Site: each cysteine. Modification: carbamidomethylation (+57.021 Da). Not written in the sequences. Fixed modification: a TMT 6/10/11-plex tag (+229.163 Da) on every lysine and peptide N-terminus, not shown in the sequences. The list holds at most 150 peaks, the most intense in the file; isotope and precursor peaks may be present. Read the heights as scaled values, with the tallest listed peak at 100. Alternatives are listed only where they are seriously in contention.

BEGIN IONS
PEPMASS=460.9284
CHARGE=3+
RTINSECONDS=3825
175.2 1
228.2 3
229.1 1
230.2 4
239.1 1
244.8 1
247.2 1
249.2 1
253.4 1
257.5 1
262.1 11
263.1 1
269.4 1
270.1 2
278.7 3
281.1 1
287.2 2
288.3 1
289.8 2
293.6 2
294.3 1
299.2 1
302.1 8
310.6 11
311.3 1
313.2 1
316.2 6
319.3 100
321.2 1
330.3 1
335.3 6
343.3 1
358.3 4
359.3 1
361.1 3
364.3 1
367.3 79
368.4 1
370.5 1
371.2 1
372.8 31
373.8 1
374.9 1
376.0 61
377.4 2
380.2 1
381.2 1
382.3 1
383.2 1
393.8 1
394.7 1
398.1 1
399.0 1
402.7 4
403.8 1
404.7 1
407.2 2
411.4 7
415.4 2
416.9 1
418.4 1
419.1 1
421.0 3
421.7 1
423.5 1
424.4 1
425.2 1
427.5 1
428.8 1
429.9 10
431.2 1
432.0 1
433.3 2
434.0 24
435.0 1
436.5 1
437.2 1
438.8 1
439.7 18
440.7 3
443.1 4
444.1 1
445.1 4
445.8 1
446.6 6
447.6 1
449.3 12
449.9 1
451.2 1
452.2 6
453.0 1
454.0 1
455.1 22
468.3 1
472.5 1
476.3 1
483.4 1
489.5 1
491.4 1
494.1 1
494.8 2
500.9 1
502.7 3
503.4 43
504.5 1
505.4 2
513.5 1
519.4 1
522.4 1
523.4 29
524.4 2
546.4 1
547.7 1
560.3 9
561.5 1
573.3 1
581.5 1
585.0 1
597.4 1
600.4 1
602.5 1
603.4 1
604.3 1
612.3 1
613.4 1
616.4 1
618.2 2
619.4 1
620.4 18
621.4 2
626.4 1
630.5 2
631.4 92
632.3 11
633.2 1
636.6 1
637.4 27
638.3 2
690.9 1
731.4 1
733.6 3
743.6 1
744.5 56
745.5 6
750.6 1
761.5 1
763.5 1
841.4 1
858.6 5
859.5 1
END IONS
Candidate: SGWALNM(ox)K 99%
Calculated mass: 1379.7637 Da | Error: -0.2 ppm | Cleavages seen: 5 of 7 | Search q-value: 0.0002 | Protein's organism: Homo sapiens | Neutral mass: 1379.763 Da | Order not fixed by the main ion series: S1-W3
Fragment annotation: 262.1 (y(2)++) | 316.2 (b(4)++) | 319.3 (y(3)++) | 358.3 (y(1)-H2O) | 359.3 (y(1)-H2O isotope) | 372.8 (b(5)++) | 376.0 (y(4)++) | 411.4 (y(5)++) | 429.9 (b(6)++) | 455.1 (prec-H2O+++) | 503.4 (b(7)++) | 523.4 (y(2)) | 524.4 (y(2) isotope) | 560.3 (b(3)) | 561.5 (b(3) isotope) | 620.4 (y(3)-NH3) | 621.4 (y(3)-NH3 isotope) | 631.4 (b(4)) | 632.3 (b(4) isotope) | 637.4 (y(3)) | 638.3 (y(3) isotope) | 744.5 (b(5)) | 745.5 (b(5) isotope) | 858.6 (b(6)) | 859.5 (b(6) isotope)

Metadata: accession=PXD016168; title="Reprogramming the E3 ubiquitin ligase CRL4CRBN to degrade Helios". The sample material stems from Homo sapiens. Proteolytic enzyme: trypsin. Spectra were acquired by CID fragmentation; the instrument was Orbitrap Fusion Lumos. The fragment scans are low resolution (about ±0.5 m/z).